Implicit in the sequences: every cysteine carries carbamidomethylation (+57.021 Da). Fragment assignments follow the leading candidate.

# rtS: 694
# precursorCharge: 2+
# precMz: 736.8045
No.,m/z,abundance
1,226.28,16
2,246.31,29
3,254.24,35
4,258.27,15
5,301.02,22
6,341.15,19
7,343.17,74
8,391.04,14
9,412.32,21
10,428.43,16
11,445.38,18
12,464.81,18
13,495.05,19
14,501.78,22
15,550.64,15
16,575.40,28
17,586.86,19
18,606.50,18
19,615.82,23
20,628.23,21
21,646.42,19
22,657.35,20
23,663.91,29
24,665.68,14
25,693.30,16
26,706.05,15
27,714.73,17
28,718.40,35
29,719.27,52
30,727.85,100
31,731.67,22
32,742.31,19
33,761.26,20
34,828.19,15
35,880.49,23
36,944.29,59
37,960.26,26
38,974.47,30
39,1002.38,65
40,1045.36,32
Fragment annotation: 495.05: y4, 742.31: y6, 944.29: y8, 1045.36: y9, 254.24: b3, 341.15: b4, 428.43: b5, 960.26: b10-H2O, 226.28: a3, 727.85: precursor-H2O²⁺
Ranking:
#1 GPVSSTSDCSTSCK, secure, 99%
Elemental formula: C55H93N17O26S2 | Calculated mass: 1471.5919 Da | Backbone bonds with an ion: 6 of 13 | From protein: Trinucleotide repeat-containing gene 6A protein (Tnrc6a, Q3UHK8) | Protein positions: 199-212 | Species: Mus musculus | Precursor neutral mass: 1471.594 Da

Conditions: The origin of the sample is Mus musculus. The sample: material: oncogene-expressing (E1A, HRas G12V) mouse embryonic fibroblasts; genotype: control shRNA (Renilla); medium: DMEM with 10% FBS. The enzyme used for digestion was trypsin. The instrument in this experiment was Orbitrap Eclipse; ions were fragmented by HCD. Fragment m/z values are accurate only to about 0.5.